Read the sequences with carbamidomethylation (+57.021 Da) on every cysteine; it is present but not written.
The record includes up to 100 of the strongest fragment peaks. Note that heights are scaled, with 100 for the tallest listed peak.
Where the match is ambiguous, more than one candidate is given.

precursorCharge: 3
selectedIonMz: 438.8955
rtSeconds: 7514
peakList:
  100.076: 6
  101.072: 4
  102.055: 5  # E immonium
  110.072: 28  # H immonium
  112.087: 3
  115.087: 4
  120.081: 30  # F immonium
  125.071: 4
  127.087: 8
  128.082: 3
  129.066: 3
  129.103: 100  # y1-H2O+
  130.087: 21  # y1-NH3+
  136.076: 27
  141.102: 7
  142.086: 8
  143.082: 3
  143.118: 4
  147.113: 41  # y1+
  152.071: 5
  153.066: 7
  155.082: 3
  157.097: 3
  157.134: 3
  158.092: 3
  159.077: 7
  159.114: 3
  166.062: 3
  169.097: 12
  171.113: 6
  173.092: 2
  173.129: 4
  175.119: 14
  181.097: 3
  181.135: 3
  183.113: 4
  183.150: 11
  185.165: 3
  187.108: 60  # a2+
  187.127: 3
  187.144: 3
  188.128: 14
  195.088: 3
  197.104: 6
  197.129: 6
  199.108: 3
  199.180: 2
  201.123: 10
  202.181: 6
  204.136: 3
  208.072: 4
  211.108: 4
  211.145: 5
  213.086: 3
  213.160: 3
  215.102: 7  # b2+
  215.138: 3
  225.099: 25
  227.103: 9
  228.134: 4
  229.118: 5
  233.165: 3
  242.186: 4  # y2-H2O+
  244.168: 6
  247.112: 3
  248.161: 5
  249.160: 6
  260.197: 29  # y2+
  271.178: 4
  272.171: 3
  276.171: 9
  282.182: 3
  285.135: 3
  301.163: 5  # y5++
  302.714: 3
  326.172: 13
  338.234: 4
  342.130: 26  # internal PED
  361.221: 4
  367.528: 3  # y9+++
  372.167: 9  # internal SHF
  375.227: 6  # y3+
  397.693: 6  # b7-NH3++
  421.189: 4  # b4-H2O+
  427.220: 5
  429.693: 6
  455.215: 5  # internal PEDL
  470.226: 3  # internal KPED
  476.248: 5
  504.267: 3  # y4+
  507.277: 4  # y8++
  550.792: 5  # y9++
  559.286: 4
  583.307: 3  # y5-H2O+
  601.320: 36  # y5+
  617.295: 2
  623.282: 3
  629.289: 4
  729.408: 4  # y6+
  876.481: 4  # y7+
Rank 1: DVSHFKPEDLK
Confidence: secure, 99%
Mods: none
Molecular formula: C59H91N15O19
Monoisotopic mass: 1313.6616 Da
Share of listed intensity explained: 53%
Backbone bonds with an ion: 9 of 10
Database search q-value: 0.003
Protein: Heat shock protein Hsp-16.48/Hsp-16.49 (hsp-16.48, P02513)
Residues: 59-69
Measured neutral mass: 1313.665 Da
Order not fixed by the main ion series: D1-V2

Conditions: Species in the dataset: Caenorhabditis elegans and Homo sapiens. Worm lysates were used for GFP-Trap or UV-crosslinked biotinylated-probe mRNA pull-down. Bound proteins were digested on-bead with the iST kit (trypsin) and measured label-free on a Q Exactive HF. Peptides were produced with trypsin as the protease. How were the spectra acquired? On Q Exactive HF, using HCD.